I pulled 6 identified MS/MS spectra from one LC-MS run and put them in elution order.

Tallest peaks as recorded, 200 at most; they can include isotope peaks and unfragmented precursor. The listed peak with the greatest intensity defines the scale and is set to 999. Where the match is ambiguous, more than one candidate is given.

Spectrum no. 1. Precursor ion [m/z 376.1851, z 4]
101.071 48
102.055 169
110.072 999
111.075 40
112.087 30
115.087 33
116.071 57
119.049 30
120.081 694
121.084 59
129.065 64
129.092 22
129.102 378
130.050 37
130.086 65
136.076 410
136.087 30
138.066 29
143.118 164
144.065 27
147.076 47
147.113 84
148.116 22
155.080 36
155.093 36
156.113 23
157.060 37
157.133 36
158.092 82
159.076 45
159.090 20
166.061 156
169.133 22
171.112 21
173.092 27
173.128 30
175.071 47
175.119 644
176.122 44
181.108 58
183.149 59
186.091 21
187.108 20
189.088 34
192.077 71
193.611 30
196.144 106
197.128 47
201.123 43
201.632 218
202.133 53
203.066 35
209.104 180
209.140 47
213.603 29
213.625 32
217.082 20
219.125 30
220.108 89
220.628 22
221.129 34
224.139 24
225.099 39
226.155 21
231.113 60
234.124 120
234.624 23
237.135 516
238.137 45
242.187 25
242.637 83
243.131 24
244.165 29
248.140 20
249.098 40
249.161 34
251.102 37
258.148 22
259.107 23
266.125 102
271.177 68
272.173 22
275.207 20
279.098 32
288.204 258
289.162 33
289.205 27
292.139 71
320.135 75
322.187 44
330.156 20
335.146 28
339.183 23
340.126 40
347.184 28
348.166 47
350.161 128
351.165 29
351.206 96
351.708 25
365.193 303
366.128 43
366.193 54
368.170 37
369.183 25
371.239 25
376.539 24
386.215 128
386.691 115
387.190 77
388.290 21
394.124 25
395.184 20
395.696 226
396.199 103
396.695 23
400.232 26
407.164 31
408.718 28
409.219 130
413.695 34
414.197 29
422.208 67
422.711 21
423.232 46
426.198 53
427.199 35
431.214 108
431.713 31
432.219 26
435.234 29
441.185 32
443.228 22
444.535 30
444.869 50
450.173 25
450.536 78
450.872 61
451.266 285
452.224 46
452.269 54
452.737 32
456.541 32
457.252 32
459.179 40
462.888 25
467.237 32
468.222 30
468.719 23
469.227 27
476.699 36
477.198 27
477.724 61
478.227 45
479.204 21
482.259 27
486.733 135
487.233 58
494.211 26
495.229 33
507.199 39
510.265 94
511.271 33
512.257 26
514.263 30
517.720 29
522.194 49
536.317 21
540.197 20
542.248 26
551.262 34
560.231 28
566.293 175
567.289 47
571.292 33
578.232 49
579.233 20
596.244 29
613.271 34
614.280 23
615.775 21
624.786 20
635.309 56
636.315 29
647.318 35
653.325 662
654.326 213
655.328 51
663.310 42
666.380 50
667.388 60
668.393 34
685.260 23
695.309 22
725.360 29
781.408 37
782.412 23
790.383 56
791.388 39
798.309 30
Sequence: VHQFEAHSDYIR
Confidence: 99%
What each peak is: 175.119 y1+; 288.204 y2+; 451.266 y3+; 566.293 y4+; 653.325 y5+; 790.383 y6+; 395.696 y6++; 431.214 y7++; 468.222 y11+++; 237.135 b2+; 365.193 b3+; 512.257 b4+; 158.092 y1-NH3+; 271.177 y2-NH3+; 635.309 y5-H2O+; 386.691 y6-H2O++; 422.208 y7-H2O++; 486.733 y8-H2O++; 624.786 y10-NH3++; 219.125 b2-H2O+; 347.184 b3-H2O+; 348.166 b3-NH3+; 695.309 b6-NH3+; 517.720 b9-NH3++; 209.140 a2+; 175.071 int(SD-CO); 181.108 int(AH-CO); 203.066 int(SD); 209.104 int(AH); 225.099 int(HS); 251.102 int(DY-CO); 266.125 int(HQ); 279.098 int(DY); 340.126 int(HSD); 366.128 int(SDY); 101.071 imm Q; 102.055 imm E; 110.072 imm H; 112.087 imm R-NH3; 120.081 imm F; 136.076 imm Y; 111.075 imm H iso1; 121.084 imm F iso1; 176.122 y1+ iso1; 238.137 b2+ iso1; 289.205 y2+ iso1; 366.193 b3+ iso1; 387.190 y6-H2O++ iso1; 396.199 y6++ iso1; 422.711 y7-H2O++ iso1; 431.713 y7++ iso1; 432.219 y7++ iso2; 452.269 y3+ iso1; 487.233 y8-H2O++ iso1; 636.315 y5-H2O+ iso1; 654.326 y5+ iso1; 655.328 y5+ iso2; 791.388 y6+ iso1

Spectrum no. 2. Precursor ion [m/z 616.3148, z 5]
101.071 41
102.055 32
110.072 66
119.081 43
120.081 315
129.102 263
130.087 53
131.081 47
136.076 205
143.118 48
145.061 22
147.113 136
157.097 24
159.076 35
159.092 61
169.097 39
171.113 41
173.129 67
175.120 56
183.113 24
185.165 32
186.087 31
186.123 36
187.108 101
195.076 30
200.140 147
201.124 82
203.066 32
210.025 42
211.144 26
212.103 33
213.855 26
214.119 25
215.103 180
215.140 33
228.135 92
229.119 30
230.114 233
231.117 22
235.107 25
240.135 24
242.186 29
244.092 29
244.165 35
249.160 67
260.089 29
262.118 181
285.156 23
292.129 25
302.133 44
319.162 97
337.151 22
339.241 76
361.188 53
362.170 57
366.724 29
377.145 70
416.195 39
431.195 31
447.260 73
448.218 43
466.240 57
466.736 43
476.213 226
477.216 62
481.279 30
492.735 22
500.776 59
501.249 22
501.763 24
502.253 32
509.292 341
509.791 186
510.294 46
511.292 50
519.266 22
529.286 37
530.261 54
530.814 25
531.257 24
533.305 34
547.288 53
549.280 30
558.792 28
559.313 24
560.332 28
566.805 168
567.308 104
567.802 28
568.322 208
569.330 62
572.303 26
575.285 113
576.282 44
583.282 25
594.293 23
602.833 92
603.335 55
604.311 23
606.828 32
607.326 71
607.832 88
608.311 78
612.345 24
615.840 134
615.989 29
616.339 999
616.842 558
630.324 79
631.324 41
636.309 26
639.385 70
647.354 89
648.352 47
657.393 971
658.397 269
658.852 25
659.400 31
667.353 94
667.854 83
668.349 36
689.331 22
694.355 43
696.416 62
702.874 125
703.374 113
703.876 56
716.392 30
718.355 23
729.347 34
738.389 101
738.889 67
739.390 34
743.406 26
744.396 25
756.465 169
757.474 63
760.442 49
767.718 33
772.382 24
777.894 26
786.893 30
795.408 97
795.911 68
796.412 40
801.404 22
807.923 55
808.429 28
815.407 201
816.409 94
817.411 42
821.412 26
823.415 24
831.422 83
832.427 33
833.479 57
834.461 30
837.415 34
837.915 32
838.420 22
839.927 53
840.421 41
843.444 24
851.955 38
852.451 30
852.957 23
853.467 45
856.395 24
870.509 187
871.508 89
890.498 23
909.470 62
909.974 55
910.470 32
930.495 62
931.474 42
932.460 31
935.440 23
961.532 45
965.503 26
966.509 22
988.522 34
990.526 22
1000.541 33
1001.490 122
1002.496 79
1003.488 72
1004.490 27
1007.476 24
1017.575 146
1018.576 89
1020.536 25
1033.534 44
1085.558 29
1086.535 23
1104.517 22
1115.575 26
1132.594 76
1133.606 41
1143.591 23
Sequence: KIYQNIQDGSLDLNAAESGVQHKPAQPR
Confidence: 90%
What each peak is: 175.120 y1+; 568.322 y5+; 696.416 y6+; 833.479 y7+; 961.532 y8+; 559.313 y10++; 602.833 y11++; 667.353 y12++; 702.874 y13++; 738.389 y14++; 795.408 y15++; 851.955 y16++; 909.470 y17++; 242.186 b2+; 533.305 b4+; 647.354 b5+; 760.442 b6+; 694.355 y13-NH3++; 786.893 y15-NH3++; 843.444 y16-NH3++; 1086.535 y21-H2O++; 630.324 b5-NH3+; 743.406 b6-NH3+; 101.071 imm Q; 102.055 imm E; 110.072 imm H; 136.076 imm Y; 569.330 y5+ iso1; 603.335 y11++ iso1; 631.324 b5-NH3+ iso1; 648.352 b5+ iso1; 667.854 y12++ iso1; 703.374 y13++ iso1; 703.876 y13++ iso2; 738.889 y14++ iso1; 739.390 y14++ iso2; 795.911 y15++ iso1; 796.412 y15++ iso2; 852.451 y16++ iso1; 852.957 y16++ iso2; 909.974 y17++ iso1; 910.470 y17++ iso2
Apparently also in the isolation window: VDFNVPLKGDK, 2+, precursor 616.34. Ions: 147.113 y1+; 215.103 b2+; 319.162 y3+; 362.170 b3+; 447.260 y4+; 476.213 b4+; 575.285 b5+; 657.393 y6+; 756.465 y7+; 870.509 y8+; 1017.575 y9+

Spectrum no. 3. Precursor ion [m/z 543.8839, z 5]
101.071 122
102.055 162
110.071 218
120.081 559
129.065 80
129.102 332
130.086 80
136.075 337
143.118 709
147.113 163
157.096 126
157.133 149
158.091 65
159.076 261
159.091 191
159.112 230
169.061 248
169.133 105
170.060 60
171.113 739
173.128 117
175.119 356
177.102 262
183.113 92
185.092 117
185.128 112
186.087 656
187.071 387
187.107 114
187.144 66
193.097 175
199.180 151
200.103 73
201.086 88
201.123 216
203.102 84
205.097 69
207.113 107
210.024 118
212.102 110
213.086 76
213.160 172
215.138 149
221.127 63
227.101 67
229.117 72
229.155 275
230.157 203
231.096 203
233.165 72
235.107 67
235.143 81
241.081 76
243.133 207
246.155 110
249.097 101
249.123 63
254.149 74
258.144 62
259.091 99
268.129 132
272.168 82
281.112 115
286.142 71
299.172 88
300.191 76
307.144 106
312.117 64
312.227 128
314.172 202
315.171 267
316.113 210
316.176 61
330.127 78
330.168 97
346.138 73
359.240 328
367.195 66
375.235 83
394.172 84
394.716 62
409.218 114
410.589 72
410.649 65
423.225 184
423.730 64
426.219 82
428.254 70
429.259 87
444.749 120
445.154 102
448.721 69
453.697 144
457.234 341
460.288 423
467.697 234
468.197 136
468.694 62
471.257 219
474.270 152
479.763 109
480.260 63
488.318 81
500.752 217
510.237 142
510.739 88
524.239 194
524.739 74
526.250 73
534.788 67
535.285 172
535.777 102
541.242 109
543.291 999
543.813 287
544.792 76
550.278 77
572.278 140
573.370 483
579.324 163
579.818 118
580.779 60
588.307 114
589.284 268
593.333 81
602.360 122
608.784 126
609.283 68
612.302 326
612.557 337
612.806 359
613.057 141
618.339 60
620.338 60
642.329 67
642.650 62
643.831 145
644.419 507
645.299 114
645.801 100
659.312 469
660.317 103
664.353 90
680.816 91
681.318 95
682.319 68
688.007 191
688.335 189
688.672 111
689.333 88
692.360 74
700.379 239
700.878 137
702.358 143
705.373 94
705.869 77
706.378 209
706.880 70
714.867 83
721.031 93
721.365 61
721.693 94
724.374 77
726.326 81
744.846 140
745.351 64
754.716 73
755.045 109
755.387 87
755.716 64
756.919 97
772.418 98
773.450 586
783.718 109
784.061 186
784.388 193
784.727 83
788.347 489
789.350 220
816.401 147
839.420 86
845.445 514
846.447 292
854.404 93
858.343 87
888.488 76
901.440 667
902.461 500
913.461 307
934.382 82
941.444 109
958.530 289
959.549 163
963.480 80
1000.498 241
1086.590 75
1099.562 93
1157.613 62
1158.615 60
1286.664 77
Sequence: VAVPSTVHC[+57.0215]DHLIEAQLGGEKDLAR
Confidence: 99%
What each peak is: 175.119 y1+; 246.155 y2+; 359.240 y3+; 474.270 y4+; 602.360 y5+; 394.716 y7++; 845.445 y8+; 423.225 y8++; 958.530 y9+; 479.763 y9++; 1086.590 y10+; 1157.613 y11+; 579.324 y11++; 1286.664 y12+; 643.831 y12++; 700.379 y13++; 756.919 y14++; 642.329 y17+++; 688.007 y18+++; 721.031 y19+++; 754.716 y20+++; 783.718 y21+++; 171.113 b2+; 158.091 y1-NH3+; 457.234 y4-NH3+; 471.257 y9-NH3++; 534.788 y10-H2O++; 535.285 y10-NH3++; 143.118 a2+; 314.172 int(IEA); 101.071 imm Q; 102.055 imm E; 110.071 imm H; 423.730 y8++ iso1; 480.260 y9++ iso1; 700.878 y13++ iso1; 721.365 y19+++ iso1; 721.693 y19+++ iso2; 755.045 y20+++ iso1; 846.447 y8+ iso1; 1158.615 y11+ iso1
Apparently also in the isolation window: GQLESYFSR, 2+, precursor 543.76. Ions: 186.087 b2+; 299.172 b3+; 409.218 y3+; 572.278 y4+; 659.312 y5+; 901.440 y7+

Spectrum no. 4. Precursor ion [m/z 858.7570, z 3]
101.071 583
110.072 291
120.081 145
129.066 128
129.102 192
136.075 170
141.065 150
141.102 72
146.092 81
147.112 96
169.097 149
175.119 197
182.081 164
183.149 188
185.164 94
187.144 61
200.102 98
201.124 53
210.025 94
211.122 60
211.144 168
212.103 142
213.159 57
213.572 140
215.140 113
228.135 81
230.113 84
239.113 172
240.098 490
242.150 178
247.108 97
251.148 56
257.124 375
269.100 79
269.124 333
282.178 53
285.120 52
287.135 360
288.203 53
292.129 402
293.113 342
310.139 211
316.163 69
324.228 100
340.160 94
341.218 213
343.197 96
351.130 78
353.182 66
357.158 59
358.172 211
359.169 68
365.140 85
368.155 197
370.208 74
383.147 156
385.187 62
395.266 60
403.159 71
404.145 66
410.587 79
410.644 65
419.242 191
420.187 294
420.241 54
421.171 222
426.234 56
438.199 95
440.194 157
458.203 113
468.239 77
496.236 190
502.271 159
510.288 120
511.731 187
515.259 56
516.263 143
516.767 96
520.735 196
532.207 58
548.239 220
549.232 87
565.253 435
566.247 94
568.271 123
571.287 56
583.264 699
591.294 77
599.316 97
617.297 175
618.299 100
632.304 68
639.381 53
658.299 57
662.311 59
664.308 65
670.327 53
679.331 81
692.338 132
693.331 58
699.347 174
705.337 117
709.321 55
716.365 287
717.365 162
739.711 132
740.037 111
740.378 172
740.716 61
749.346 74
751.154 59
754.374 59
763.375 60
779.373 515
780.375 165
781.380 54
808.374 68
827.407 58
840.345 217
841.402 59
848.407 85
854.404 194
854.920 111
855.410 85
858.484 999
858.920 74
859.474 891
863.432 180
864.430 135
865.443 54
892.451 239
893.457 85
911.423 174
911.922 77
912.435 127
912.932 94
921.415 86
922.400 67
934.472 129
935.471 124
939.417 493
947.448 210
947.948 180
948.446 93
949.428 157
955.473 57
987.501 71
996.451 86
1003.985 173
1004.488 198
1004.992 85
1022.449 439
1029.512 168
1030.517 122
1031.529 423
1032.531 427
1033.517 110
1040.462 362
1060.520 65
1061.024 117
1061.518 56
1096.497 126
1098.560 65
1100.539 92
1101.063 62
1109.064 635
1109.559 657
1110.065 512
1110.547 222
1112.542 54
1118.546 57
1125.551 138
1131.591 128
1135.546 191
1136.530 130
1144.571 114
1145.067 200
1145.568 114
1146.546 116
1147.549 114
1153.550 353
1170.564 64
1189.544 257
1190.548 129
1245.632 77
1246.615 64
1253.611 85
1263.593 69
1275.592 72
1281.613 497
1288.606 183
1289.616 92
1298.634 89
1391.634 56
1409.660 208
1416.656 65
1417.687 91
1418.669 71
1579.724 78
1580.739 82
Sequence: GTQAPLLADKYQVC[+57.0215]HLSTGDMLR
Confidence: 90%
What each peak is: 175.119 y1+; 288.203 y2+; 419.242 y3+; 591.294 y5+; 692.338 y6+; 779.373 y7+; 892.451 y8+; 1029.512 y9+; 515.259 y9++; 1189.544 y10+; 1288.606 y11+; 1416.656 y12+; 1579.724 y13+; 854.404 y14++; 947.448 y16++; 1003.985 y17++; 1060.520 y18++; 1109.064 y19++; 1144.571 y20++; 287.135 b3+; 358.172 b4+; 516.263 y4-H2O+; 1100.539 y19-NH3++; 141.065 b2-H2O+; 269.124 b3-H2O+; 340.160 b4-H2O+; 438.199 b5-NH3+; 571.287 b11-NH3++; 1135.546 b21-NH3++; 282.178 int(APL); 324.228 int(PLL); 395.266 int(APLL); 510.288 int(PLLAD); 101.071 imm Q; 110.072 imm H; 136.075 imm Y; 780.375 y7+ iso1; 781.380 y7+ iso2; 893.457 y8+ iso1; 947.948 y16++ iso1; 948.446 y16++ iso2; 1004.488 y17++ iso1; 1004.992 y17++ iso2; 1030.517 y9+ iso1; 1061.024 y18++ iso1; 1061.518 y18++ iso2; 1109.559 y19++ iso1; 1110.065 y19++ iso2; 1145.067 y20++ iso1; 1145.568 y20++ iso2; 1190.548 y10+ iso1; 1289.616 y11+ iso1; 1580.739 y13+ iso1
Apparently also in the isolation window: VLQVAQQEAENSEDPAFVDNVNR, 3+, precursor 858.08. Ions: 213.159 b2+; 341.218 b3+; 502.271 y4+; 617.297 y5+; 639.381 b6+; 716.365 y6+; 863.432 y7+; 934.472 y8+; 1031.529 y9+; 1146.546 y10+; 1275.592 y11+

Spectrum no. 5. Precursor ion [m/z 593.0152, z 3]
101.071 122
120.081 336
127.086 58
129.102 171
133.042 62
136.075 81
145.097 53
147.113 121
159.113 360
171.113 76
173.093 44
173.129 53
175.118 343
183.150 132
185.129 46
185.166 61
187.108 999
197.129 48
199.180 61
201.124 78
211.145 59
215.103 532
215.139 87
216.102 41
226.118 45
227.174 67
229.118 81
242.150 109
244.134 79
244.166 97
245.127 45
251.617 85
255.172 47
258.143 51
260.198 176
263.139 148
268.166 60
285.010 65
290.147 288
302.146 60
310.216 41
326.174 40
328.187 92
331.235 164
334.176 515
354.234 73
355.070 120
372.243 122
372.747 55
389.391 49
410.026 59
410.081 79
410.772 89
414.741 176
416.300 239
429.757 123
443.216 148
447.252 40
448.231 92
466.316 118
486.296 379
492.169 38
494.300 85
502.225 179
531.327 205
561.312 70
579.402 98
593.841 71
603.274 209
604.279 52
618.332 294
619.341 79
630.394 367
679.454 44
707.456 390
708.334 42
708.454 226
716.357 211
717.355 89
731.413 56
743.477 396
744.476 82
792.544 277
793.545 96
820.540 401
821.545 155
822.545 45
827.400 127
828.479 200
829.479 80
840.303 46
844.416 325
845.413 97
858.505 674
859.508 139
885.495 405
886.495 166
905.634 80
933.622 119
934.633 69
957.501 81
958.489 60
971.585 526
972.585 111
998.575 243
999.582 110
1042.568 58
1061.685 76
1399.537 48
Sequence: RPLVLQLIQITPDDR
Confidence: 99%
What each peak is: 175.118 y1+; 290.147 y2+; 502.225 y4+; 251.617 y4++; 603.274 y5+; 716.357 y6+; 844.416 y7+; 957.501 y8+; 466.316 b4+; 579.402 b5+; 707.456 b6+; 354.234 b6++; 820.540 b7+; 410.772 b7++; 933.622 b8+; 1061.685 b9+; 792.544 a7+; 905.634 a8+; 101.071 imm Q; 604.279 y5+ iso1; 708.454 b6+ iso1; 717.355 y6+ iso1; 793.545 a7+ iso1; 821.545 b7+ iso1; 822.545 b7+ iso2; 845.413 y7+ iso1; 934.633 b8+ iso1
Apparently also in the isolation window: DVLDLVDKLR, 2+, precursor 593.34. Ions: 215.103 b2+; 328.187 b3+; 416.300 y3+; 443.216 b4+; 531.327 y4+; 630.394 y5+; 743.477 y6+; 858.505 y7+; 971.585 y8+

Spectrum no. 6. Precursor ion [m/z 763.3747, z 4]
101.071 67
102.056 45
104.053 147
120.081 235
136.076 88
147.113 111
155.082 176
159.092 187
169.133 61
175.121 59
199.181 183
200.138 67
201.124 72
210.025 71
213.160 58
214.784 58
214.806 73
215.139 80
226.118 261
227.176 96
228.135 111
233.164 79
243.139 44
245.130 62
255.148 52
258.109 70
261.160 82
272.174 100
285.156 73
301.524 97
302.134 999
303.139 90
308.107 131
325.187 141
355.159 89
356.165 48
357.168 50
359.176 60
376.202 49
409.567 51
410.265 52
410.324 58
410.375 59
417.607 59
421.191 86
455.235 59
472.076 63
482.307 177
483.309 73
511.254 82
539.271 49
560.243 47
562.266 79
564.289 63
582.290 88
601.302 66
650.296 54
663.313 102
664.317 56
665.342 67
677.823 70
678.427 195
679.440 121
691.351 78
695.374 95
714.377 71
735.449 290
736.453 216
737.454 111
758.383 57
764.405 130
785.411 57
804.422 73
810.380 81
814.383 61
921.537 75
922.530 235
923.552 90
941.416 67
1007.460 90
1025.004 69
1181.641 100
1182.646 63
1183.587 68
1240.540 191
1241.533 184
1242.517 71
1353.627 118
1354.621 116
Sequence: LLEMNLMSAPQVADAILGNQMFTHYDK
Confidence: 90%
What each peak is: 147.113 y1+; 562.266 y4+; 663.313 y5+; 810.380 y6+; 941.416 y7+; 357.168 y8+++; 1240.540 y10+; 1353.627 y11+; 227.176 b2+; 601.302 b5+; 714.377 b6+; 199.181 a2+; 258.109 int(ADA); 285.156 int(LGN); 325.187 int(PQV); 359.176 int(MNL); 511.254 int(PQVAD); 582.290 int(PQVADA); 101.071 imm Q; 102.056 imm E; 104.053 imm M; 120.081 imm F; 136.076 imm Y; 664.317 y5+ iso1; 1241.533 y10+ iso1; 1354.621 y11+ iso1
Apparently also in the isolation window: FC[+57.0215]IMPEQVVQMWGPVPLPR, 3+, precursor 762.05. Ions: 175.121 y1+; 272.174 y2+; 308.107 b2+; 421.191 b3+; 482.307 y4+; 678.427 y6+; 735.449 y7+; 921.537 y8+

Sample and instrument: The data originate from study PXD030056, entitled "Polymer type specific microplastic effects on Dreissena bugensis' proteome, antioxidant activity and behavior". Biological source: Dreissena rostriformis bugensis. Experimental condition: material: digestive gland. The enzyme used for digestion was trypsin. Tandem mass spectra were obtained on Q Exactive HF-X.